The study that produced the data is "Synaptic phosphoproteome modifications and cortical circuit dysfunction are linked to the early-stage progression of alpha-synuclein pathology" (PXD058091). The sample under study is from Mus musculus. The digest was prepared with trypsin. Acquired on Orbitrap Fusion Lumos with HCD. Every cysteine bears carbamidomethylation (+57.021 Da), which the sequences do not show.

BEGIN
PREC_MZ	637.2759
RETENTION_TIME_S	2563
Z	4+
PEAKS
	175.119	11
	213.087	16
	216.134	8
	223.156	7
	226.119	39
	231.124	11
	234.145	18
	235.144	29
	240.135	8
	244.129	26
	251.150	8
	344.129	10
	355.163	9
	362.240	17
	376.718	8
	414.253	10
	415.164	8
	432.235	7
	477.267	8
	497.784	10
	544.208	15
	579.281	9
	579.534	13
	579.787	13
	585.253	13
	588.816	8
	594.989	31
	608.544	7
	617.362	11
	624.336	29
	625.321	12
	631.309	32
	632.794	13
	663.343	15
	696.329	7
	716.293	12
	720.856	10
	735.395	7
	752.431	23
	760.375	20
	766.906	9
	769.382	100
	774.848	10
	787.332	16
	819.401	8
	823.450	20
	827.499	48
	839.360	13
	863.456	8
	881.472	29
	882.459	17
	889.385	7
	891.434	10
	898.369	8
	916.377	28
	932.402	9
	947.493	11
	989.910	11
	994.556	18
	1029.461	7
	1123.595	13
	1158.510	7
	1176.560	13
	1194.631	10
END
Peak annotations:
y14++	839.36
y16++	932.40
y17++	989.91
y2-H2O	244.13
a2	235.14
Best match: YVTGFDSVDDESKHSDHMFSDK (60%) or none of these (40%)
Precursor neutral mass: 2545.074 Da